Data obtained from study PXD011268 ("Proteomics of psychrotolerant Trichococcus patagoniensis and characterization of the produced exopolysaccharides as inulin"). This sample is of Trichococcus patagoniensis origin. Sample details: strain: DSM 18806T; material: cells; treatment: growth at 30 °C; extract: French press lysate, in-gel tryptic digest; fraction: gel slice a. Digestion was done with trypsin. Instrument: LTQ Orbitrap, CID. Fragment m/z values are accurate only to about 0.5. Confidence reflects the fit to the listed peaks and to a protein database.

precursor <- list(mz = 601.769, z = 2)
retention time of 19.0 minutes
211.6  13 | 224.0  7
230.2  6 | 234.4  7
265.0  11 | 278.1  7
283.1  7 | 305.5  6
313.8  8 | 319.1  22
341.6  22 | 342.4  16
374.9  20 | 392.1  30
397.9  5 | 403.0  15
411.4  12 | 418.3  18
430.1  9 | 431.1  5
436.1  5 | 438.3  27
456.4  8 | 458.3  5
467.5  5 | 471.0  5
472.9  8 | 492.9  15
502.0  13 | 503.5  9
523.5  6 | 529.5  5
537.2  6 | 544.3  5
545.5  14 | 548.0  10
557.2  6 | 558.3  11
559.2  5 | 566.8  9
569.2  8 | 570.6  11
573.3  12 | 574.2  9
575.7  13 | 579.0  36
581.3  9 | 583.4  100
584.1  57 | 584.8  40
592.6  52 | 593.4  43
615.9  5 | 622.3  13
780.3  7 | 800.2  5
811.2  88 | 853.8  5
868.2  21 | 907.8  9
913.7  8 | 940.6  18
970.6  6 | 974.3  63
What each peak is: 319.1 -> y3+ +GDK, 418.3 -> y4+ +V, 581.3 -> y5+ +Y, 811.2 -> y7+ +TE, 974.3 -> y8+ +Y, 392.1 -> b3+ +NNY, 492.9 -> b4+ +T, 622.3 -> b5+ +E, 374.9 -> b3-NH3+, 592.6 -> parent-H2O++
Likeliest peptide: NNYTEYVGDK
How sure: secure
Could also be: none
Modifications: none
Molecular formula: C52H75N13O20
From protein: Formate acetyltransferase (C8U37_10680, A0A2T5IM95)
Residues: 25-34
Taxon: Trichococcus patagoniensis